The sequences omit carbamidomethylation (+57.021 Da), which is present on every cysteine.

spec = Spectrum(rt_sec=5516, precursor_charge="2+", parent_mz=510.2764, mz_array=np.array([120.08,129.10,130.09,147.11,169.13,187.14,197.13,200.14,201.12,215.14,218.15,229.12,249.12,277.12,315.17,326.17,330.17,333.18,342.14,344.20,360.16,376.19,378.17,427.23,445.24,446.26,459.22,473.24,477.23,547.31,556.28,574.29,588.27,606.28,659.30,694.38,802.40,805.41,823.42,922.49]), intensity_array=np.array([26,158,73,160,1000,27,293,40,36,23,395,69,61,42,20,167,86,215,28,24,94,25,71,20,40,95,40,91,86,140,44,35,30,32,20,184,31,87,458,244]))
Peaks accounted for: 120.08 = immonium F, 129.10 = y1-H2O, 130.09 = y1-NH3, 147.11 = y1, 169.13 = a2, 187.14 = TI-CO internal, 197.13 = b2, 200.14 = y2-H2O, 201.12 = y2-NH3, 215.14 = TI internal, 218.15 = y2, 229.12 = VE internal, 249.12 = FT internal, 277.12 = EF internal, 315.17 = y3-H2O, 326.17 = b3, 330.17 = TID internal, 333.18 = y3, 360.16 = EFT-H2O internal, 376.19 = VEF internal, 378.17 = EFT internal, 445.24 = a4, 446.26 = y4, 473.24 = b4, 477.23 = VEFT internal, 547.31 = y5, 556.28 = b5-H2O, 574.29 = b5, 694.38 = y6, 802.40 = b7, 805.41 = y7-H2O, 823.42 = y7, 922.49 = y8
Best match: PVEFTIDAK (99%)
Monoisotopic mass: 1018.5335 Da | Precursor mass error: +4.6 ppm | Matched intensity: 96% | Backbone bonds with an ion: 8 of 8 | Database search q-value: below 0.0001 | Protein: Filamin-A (FLNA, P21333) | Residues: 1565-1573 | Observed mass: 1018.538 Da

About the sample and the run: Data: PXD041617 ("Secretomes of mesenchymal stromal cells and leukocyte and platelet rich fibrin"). Source organism: Homo sapiens. The sample: material: L-PRF conditioned medium; extract: conditioned medium, 3 kDa ultrafiltration. Enzymatic digestion was performed using trypsin. Precursors were fragmented using HCD; instrument: LTQ Orbitrap Elite.